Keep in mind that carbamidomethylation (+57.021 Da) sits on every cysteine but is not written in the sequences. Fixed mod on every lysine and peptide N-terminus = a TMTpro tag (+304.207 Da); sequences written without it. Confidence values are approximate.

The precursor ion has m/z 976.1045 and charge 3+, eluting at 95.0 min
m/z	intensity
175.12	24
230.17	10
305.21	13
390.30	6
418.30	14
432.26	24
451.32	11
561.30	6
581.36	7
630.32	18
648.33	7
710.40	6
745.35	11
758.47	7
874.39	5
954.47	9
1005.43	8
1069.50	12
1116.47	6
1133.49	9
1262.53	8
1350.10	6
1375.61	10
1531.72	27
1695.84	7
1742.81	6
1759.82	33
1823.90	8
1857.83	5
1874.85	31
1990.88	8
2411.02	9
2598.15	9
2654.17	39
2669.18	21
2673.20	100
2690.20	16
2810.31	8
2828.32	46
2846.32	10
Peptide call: LYEEDDLDRLEQMEDS[+79.9663]EGTVR (very high)
Formula: C112[13C]7H190N29[15N]2O50PS
Calculated monoisotopic mass: 2925.2912 Da
Explained intensity: 49%
Protein: Liprin-beta-1 (Ppfibp1, Q8C8U0)
Measured neutral mass: 2925.292 Da
Order not shown by the fragments: E4-D5, L7-E11, M13-S16, G18-V20
Peak annotations:
1759.82 → y15-H3PO4+
1874.85 → y16-H3PO4+
1531.72 → y13-H3PO4+
175.12 → y1+
432.26 → y4+
630.32 → y6-H3PO4+
418.30 → b1+
305.21 → tag ion
1069.50 → b6+
745.35 → y7-H3PO4+
1375.61 → y12-H3PO4+
954.47 → b5+
1133.49 → y10-H3PO4+
2411.02 → y20-H3PO4+
1823.90 → b12+
1005.43 → y9-H3PO4+
1262.53 → y11-H3PO4+
581.36 → b2+
1695.84 → b11+
561.30 → y5+
710.40 → b3+
390.30 → a1+
874.39 → y8-H3PO4+

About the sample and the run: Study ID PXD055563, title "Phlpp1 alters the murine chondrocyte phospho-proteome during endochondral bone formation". Derived from Mus musculus. Recorded for this sample: material: chondrocytes; extract: phosphopeptide enriched (Fe-NTA); fraction: 03. The protein sample was treated with trypsin for digestion. Run on Orbitrap Fusion Lumos.